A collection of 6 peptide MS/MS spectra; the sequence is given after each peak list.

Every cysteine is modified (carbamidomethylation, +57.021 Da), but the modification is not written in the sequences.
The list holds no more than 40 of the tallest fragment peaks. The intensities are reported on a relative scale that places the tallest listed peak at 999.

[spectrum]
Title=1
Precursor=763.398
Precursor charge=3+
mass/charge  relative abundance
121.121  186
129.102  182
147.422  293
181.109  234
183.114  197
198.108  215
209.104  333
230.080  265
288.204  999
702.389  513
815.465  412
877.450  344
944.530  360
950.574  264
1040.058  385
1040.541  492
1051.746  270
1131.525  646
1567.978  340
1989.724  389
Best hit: AHGIGVHSQDEIVELGKNDLR via the M+1 peak
Match confidence: probable
Peak annotations:
* 181.109 = a2
* 209.104 = b2
* 230.080 = internal ND
* 288.204 = y2
* 702.389 = y6
* 815.465 = y7
* 877.450 = b17-NH3++
* 944.530 = y8
* 1040.058 = y19++
* 1131.525 = b11

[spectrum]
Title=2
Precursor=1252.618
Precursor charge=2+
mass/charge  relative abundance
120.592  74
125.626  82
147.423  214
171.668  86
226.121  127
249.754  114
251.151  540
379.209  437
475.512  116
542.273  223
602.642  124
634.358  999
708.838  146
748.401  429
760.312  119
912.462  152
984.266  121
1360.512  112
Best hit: LHQYIQEMDEQIQVNPQYVK via the M+1 peak
Match confidence: probable
Peak annotations:
* 226.121 = internal PQ
* 251.151 = b2
* 379.209 = b3
* 542.273 = b4
* 634.358 = y5
* 748.401 = y6
* 912.462 = b7

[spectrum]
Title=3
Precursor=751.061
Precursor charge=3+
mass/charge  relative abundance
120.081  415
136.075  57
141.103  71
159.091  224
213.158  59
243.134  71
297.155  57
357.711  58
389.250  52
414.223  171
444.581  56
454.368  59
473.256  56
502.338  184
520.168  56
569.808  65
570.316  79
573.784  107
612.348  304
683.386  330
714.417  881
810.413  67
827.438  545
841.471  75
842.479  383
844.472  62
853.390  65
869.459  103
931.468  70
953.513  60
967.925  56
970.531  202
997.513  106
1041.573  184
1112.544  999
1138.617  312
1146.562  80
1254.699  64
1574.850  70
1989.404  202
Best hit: RVNLEAWQDPAQQPDILTR via the M+1 peak
Match confidence: secure
Peak annotations:
* 120.081 = b2-NH3++
* 159.091 = imm. W
* 243.134 = internal LE
* 297.155 = internal PAQ
* 357.711 = y6++
* 389.250 = y3
* 502.338 = y4
* 569.808 = y10++
* 612.348 = b5
* 683.386 = b6
* 714.417 = y6
* 841.471 = a7
* 842.479 = y7
* 869.459 = b7
* 931.468 = b16++
* 953.513 = y8-NH3
* 970.531 = y8
* 997.513 = b8
* 1041.573 = y9
* 1112.544 = b9
* 1138.617 = y10

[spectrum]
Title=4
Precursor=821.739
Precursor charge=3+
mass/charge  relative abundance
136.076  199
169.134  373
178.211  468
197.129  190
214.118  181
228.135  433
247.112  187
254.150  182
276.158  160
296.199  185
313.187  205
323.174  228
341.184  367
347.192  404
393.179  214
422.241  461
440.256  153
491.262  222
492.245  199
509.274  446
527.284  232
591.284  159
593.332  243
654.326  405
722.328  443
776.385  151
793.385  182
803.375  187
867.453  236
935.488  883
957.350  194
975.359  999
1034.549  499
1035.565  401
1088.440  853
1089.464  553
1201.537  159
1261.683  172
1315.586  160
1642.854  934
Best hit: AHFNMDDSGLLNLVNVEFVAEK via the M+1 peak
Match confidence: probable
Peak annotations:
* 276.158 = y2
* 313.187 = internal VNV
* 347.192 = y3
* 509.274 = y9-NH3++
* 593.332 = y5
* 935.488 = y8
* 957.350 = b9-H2O
* 975.359 = b9
* 1034.549 = y9
* 1088.440 = b10
* 1201.537 = b11
* 1261.683 = y11
* 1315.586 = b12

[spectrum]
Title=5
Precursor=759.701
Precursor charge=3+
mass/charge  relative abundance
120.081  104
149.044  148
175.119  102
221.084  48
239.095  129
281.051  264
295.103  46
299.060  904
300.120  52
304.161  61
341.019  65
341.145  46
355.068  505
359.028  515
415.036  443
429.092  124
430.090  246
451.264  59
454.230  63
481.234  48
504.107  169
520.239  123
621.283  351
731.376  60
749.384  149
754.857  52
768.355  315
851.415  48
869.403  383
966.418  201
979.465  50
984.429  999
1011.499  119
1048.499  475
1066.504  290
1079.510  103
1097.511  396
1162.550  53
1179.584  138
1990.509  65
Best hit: IPNEPPTTESLLDTFTSEER via the M+1 peak
Match confidence: secure
Peak annotations:
* 120.081 = imm. F
* 175.119 = y1
* 304.161 = y2
* 341.145 = internal PNE
* 454.230 = b4
* 520.239 = y4
* 621.283 = y5
* 731.376 = b7-H2O
* 749.384 = b7
* 768.355 = y6
* 869.403 = y7
* 966.418 = y8-H2O
* 979.465 = b9
* 984.429 = y8
* 1048.499 = b10-H2O
* 1066.504 = b10
* 1079.510 = y9-H2O
* 1097.511 = y9
* 1162.550 = b11-NH3
* 1179.584 = b11

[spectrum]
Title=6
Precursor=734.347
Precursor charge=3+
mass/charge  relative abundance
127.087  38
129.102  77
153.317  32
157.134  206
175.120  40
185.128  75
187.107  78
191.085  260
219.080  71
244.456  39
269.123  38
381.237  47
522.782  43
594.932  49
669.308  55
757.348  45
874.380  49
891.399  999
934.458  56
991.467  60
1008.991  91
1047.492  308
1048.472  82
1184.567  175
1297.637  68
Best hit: M[Oxidation]ANTQQNVLHGVPNNDFER via the M+1 peak
Match confidence: probable
Peak annotations:
* 175.120 = y1
* 191.085 = a2
* 219.080 = b2
* 874.380 = y7-NH3
* 891.399 = y7
* 934.458 = y16++
* 991.467 = y17++
* 1047.492 = y9
* 1184.567 = y10
* 1297.637 = y11

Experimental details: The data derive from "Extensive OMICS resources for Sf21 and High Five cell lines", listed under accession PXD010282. The study covers Spodoptera frugiperda and Trichoplusia ni. enzyme=trypsin. Fragments with a clear isotope pattern were recalculated as singly charged ions.